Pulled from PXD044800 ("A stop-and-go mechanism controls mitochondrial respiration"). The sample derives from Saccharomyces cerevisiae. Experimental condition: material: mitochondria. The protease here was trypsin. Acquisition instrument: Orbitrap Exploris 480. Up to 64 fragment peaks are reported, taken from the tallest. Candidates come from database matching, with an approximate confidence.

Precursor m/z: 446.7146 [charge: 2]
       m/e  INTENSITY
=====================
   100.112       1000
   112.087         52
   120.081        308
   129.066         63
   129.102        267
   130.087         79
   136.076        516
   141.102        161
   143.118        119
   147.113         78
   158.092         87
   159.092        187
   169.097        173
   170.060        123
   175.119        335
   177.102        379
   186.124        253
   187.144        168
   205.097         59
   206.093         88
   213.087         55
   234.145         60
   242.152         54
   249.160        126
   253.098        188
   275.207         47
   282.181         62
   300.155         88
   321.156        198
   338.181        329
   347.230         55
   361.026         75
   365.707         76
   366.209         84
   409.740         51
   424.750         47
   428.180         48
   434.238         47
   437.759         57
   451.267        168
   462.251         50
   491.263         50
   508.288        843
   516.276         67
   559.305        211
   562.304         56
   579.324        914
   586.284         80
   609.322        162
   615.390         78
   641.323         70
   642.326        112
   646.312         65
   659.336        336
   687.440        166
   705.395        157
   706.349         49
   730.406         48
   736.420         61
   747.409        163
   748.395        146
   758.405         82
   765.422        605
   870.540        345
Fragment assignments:
ion	m/z
y1 +K	147.11
y2 +S	234.15
y3 +L	347.23
y4 +D	462.25
y5 +P	559.31
y6 +M[Oxidation]	706.35
y1-H2O	129.10
y1-NH3	130.09
imm. W	159.09
Sequences that fit: {"WM[Oxidation]PDLSK": "high, 90%"}
Elemental formula: C40H61N9O12S
Theoretical neutral mass: 891.4160 Da
Matched intensity: 9%
Cleavages seen: 6 of 6
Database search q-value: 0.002
Species: Saccharomyces cerevisiae
Measured neutral mass: 891.415 Da
Residues the ladder does not order: none